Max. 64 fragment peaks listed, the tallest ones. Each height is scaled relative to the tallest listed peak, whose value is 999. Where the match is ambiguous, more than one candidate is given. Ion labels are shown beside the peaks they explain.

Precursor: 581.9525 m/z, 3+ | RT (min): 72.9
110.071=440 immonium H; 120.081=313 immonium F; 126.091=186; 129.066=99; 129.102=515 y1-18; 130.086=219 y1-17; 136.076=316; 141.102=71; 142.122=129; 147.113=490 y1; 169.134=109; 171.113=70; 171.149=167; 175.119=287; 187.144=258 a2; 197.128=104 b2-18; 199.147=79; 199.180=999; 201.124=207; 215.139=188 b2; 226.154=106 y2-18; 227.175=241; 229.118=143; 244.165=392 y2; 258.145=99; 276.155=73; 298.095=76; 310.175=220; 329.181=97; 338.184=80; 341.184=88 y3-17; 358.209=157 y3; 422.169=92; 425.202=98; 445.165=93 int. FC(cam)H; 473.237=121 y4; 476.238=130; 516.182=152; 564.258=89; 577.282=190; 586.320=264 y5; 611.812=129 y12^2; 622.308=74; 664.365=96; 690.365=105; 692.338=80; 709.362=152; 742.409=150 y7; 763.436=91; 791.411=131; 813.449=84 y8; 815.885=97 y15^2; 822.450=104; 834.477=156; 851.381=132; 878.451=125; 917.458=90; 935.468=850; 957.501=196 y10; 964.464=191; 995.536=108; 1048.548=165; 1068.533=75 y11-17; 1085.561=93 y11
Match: LTFC(cam)HQGSAGVLDNPK
Certainty: 99%
Other candidates: -
Modifications: carbamidomethylation on C4
Mass error: -3.1 ppm
Cleavages seen: 12 of 15
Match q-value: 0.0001
Source protein: Dipeptidyl peptidase 9 (Dpp9, Q8BVG4)
Protein positions: 221-236
Measured neutral mass: 1742.836 Da
Residues whose order the peaks leave open: F3-C4, G7-S8, G10-V11

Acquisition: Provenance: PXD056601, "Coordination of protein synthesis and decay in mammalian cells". The sample comes from Mus musculus. The peptides result from digestion with trypsin. Mass spectrometer Orbitrap Exploris 480, fragmentation HCD.